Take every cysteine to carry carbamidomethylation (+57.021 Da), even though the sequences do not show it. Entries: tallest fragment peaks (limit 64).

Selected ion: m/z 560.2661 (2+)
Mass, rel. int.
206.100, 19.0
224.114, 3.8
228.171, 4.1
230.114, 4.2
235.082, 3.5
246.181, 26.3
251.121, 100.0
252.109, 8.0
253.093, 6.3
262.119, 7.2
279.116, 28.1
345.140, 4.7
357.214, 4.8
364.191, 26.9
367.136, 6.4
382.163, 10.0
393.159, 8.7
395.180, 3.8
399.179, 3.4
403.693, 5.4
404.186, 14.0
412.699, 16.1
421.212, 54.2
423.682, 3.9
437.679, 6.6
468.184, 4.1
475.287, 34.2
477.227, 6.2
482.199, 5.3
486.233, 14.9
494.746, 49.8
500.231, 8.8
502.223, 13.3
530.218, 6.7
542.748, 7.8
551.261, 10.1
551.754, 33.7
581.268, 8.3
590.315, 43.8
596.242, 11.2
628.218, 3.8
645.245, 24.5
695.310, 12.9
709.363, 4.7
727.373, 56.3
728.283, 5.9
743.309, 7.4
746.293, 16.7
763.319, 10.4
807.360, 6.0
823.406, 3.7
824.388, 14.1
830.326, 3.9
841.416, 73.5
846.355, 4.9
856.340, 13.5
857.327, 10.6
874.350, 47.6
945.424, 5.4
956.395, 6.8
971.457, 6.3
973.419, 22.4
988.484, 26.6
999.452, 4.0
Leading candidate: MFNHDTQVK
Match confidence: near certain
PTMs: none; Formula: C48H74N14O15S; Theoretical neutral mass: 1118.5179 Da; Mass error: -0.2 ppm; Share of listed intensity explained: 86%; Cleavages seen: 8 of 8; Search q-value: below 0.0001; Protein match: Mitochondrial respiratory chain complexes assembly protein rca1-like protein (CTHT_0029080, G0S820); Position in protein: 445-453; Precursor neutral mass: 1118.518 Da; Order not fixed by the main ion series: none
Matched peaks:
246.181	y2
475.287	y4
590.315	y5
727.373	y6
364.191	y6(2+)
841.416	y7
421.212	y7(2+)
988.484	y8
494.746	y8(2+)
279.116	b2
393.159	b3
530.218	b4
645.245	b5
746.293	b6
874.350	b7
437.679	b7(2+)
973.419	b8
228.171	y2-H2O
357.214	y3-NH3
709.363	y6-H2O
823.406	y7-H2O
824.388	y7-NH3
412.699	y7-NH3(2+)
971.457	y8-NH3
486.233	y8-NH3(2+)
628.218	b5-NH3
728.283	b6-H2O
856.340	b7-H2O
857.327	b7-NH3
956.395	b8-NH3
251.121	a2
502.223	a4
846.355	a7
945.424	a8
551.261	parent-H2O(2+)
551.754	parent-NH3(2+)
224.114	internal NH-CO
230.114	internal TQ
252.109	internal NH
253.093	internal HD
262.119	internal FN
345.140	internal DTQ
367.136	internal NHD
399.179	internal FNH
468.184	internal NHDT
482.199	internal HDTQ

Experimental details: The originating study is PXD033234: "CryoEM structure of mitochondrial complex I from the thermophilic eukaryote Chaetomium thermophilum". Sample species: Thermochaetoides thermophila. Recorded for this sample: material: purified mitochondrial complex I. Cleaved with trypsin. For these measurements the instrument was Orbitrap Fusion Lumos and fragmentation was done by HCD.